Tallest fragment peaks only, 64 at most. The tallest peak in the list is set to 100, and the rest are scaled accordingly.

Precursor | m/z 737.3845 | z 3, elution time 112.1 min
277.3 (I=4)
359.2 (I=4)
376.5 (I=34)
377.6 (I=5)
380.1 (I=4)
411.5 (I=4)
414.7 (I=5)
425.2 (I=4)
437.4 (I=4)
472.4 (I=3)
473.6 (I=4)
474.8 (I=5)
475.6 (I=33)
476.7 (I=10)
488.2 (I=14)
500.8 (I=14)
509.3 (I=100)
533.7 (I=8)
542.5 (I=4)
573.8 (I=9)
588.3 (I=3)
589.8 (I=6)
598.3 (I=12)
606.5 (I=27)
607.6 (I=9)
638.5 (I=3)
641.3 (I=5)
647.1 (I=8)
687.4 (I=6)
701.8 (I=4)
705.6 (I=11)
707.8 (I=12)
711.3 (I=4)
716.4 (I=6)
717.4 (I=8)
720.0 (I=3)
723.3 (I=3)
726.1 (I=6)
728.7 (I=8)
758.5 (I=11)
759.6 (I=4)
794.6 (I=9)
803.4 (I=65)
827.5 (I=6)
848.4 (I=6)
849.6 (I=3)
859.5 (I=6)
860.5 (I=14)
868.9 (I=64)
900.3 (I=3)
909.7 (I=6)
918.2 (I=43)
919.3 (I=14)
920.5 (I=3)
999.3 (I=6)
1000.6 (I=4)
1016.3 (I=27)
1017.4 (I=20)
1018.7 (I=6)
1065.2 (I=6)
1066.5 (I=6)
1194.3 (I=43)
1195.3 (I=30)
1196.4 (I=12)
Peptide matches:
* [+229.1629]-EITNAC[+57.0215]FEPANQMVK[+229.1629]	0.99
Mods: a TMT 6/10/11-plex tag on the N-terminus, carbamidomethylation on C6 and a TMT 6/10/11-plex tag on K15
Calculated monoisotopic mass: 2209.1277 Da
Error: +1.8 ppm
Explained intensity: 34%
Peptide ends: one end was not made by the enzyme
Order not shown by the fragments: T3-N4, C6-F7, P9-Q12
Peaks accounted for: 359.2 (b1), 376.5 (y1), 377.6 (y1 M+1), 472.4 (b2), 475.6 (y2), 476.7 (y2 M+1), 573.8 (y8²⁺), 598.3 (b8²⁺), 606.5 (y3), 607.6 (y3 M+1), 687.4 (b4), 717.4 (y4-NH3), 758.5 (b5), 759.6 (b5 M+1), 868.9 (b13²⁺), 918.2 (b14²⁺)

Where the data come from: Sample: Homo sapiens. Experimental condition: run type: fraction series; material: hiPSC-derived pancreatic endocrine cells and adult pancreatic islets (mixed in TMT pool); extract: basic pH reversed-phase peptide fraction. Cleaved with trypsin. Fragment spectra were generated by CID and measured on Orbitrap Fusion. Fragment tolerance: 0.5 m/z.